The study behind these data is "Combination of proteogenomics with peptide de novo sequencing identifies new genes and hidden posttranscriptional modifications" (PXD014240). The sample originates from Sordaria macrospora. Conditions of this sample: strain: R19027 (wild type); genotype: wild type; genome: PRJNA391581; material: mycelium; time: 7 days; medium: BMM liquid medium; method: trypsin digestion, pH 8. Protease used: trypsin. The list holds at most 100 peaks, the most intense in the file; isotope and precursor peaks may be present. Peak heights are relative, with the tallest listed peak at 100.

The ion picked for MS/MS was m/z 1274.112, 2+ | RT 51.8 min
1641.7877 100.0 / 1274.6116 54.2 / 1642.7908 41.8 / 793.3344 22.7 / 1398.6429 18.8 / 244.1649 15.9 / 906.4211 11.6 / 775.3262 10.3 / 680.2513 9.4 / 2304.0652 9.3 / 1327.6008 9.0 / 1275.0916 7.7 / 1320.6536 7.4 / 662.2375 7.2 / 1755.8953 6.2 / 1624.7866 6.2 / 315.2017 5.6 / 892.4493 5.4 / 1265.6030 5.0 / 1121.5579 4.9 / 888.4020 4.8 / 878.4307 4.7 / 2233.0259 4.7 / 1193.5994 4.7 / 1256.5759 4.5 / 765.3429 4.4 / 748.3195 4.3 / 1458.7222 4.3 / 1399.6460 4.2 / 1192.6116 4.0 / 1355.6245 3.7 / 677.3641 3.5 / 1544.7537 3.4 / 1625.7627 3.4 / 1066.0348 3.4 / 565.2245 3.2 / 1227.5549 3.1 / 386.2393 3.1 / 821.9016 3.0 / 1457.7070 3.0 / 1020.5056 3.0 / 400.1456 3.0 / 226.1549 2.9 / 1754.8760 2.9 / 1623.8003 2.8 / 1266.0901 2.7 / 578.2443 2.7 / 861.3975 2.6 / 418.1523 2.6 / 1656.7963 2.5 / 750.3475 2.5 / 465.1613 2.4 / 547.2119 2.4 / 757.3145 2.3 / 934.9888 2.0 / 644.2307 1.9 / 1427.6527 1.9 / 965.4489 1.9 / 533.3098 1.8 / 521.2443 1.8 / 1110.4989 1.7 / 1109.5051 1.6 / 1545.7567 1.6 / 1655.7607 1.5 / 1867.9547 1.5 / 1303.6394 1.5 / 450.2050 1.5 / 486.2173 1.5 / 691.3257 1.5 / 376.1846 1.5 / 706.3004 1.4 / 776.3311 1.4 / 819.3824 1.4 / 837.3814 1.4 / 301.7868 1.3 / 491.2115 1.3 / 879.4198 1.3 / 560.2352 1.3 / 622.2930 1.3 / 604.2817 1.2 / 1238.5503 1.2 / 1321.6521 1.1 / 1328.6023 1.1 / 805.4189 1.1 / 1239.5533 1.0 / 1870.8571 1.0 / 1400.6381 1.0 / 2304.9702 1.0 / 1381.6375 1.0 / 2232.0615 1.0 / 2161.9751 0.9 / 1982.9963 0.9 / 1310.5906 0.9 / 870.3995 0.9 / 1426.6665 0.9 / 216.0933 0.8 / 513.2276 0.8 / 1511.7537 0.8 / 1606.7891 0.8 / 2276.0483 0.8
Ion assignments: 244.1649 (y2), 315.2017 (y3), 386.2393 (y4), 533.3098 (y5), 677.3641 (y7), 805.4189 (y8), 892.4493 (y9), 1020.5056 (y10), 1121.5579 (y11), 1192.6116 (y12), 1320.6536 (y13), 1457.7070 (y14), 1544.7537 (y15), 1641.7877 (y16), 1754.8760 (y17), 1867.9547 (y18), 1982.9963 (y19), 216.0933 (b3), 418.1523 (b5), 565.2245 (b6), 680.2513 (b7), 793.3344 (b8), 906.4211 (b9), 1227.5549 (b12), 1355.6245 (b13), 1426.6665 (b14), 1655.7607 (b16), 1870.8571 (b18), 2161.9751 (b21), 2233.0259 (b22), 2304.0652 (b23), 226.1549 (y2-H2O), 1303.6394 (y13-NH3), 1623.8003 (y16-H2O), 1624.7866 (y16-NH3), 400.1456 (b5-H2O), 547.2119 (b6-H2O), 662.2375 (b7-H2O), 775.3262 (b8-H2O), 888.4020 (b9-H2O), 819.3824 (b16-H2O(2+)), 765.3429 (a8), 2276.0483 (a23), 1265.6030 (precursor-NH3(2+)), 376.1846 (FDL internal), 465.1613 (SDFD internal), 491.2115 (DFDL internal), 521.2443 (PSHQA internal), 622.2930 (PSHQAT internal), 776.3311 (b8-H2O iso1), 1321.6521 (y13 iso1), 1458.7222 (y14 iso1), 1545.7567 (y15 iso1), 1642.7908 (y16 iso1)
Peptide: SGASDFDLIPSHQATQSQGSFAAPK
Estimated confidence: 0.99
PTMs: none | Elemental formula: C110H167N31O39 | Theoretical neutral mass: 2546.2037 Da | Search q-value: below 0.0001 | Observed mass: 2546.209 Da | Residues whose order the peaks leave open: S1-A3, S4-D5, G19-S20, P24-K25